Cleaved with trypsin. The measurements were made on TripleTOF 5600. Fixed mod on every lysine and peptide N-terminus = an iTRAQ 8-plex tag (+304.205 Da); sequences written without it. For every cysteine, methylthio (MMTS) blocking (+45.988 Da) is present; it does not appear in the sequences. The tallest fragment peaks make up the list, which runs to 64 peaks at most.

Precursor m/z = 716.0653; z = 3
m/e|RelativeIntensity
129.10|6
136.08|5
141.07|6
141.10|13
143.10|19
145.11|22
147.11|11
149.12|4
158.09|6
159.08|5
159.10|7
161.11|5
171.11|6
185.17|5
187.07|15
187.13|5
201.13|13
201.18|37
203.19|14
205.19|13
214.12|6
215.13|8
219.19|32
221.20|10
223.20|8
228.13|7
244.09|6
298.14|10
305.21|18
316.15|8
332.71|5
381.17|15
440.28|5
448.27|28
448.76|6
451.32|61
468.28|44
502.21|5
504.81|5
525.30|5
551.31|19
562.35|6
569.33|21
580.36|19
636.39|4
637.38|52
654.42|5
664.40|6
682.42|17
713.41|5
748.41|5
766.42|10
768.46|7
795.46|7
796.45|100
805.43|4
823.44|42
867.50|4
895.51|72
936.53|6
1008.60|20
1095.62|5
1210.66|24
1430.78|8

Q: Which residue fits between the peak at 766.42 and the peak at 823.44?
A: A difference of 57.02 is observed; it matches glycine (G), residue mass 57.02.

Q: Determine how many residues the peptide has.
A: Its length is 14 residues.

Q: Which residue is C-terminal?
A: It is lysine (K).

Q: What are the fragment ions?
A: 451.32 is y1, 580.36 is y2, 637.38 is y3, 766.42 is y4, 823.44 is y5, 936.53 is y6, 468.28 is b1, 569.33 is b2, 682.42 is b3, 796.45 is b4, 895.51 is b5, 1008.60 is b6, 1095.62 is b7, 1210.66 is b8, 562.35 is y2-H2O, 748.41 is y4-H2O, 805.43 is y5-H2O, 551.31 is b2-H2O, 664.40 is b3-H2O, 440.28 is a1, 654.42 is a3, 768.46 is a4, 171.11 is internal LG, 187.07 is internal GE, 228.13 is internal LN, 244.09 is internal GEG, 136.08 is immonium Y, 305.21 is intact tag

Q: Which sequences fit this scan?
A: YTLNVLSDLGEGEK (confidence 0.99)